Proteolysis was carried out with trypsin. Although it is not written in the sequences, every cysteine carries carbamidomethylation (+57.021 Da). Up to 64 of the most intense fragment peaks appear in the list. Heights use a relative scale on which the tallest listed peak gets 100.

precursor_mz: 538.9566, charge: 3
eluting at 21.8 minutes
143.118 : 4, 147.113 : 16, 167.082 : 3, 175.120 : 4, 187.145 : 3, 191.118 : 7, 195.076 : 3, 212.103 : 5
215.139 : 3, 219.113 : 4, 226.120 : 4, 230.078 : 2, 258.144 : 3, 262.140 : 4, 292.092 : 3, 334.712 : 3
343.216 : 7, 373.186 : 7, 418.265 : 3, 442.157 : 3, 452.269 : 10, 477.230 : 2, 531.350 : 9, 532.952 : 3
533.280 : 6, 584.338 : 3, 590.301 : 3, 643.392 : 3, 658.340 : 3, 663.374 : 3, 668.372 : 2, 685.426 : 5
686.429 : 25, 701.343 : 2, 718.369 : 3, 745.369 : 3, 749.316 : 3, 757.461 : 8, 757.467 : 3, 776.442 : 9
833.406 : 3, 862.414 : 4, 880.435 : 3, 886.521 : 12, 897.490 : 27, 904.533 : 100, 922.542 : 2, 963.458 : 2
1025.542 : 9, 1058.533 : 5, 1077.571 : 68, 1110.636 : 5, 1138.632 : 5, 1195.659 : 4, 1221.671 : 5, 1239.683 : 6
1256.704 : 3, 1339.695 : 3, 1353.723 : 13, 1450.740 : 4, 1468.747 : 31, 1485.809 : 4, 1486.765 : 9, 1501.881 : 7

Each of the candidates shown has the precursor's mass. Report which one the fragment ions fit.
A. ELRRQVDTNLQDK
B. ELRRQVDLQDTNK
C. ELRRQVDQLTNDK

Select C (ELRRQVDQLTNDK). Matched b and y ions: 8 for A, 8 for B and 12 for C.

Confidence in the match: near certain
Interpreted peaks:
147.113 y1
191.118 b3-18(2+)
215.139 a2
262.140 y2
477.230 y4
532.952 precursor-18(3+)
533.280 precursor-17(3+)
701.343 y6-17
718.369 y6
833.406 y7
897.490 b7
1025.542 b8
1110.636 a9
1138.632 b9
1221.671 b10-18
1239.683 b10
1353.723 b11
1450.740 b12-18
1468.747 b12
1485.809 y12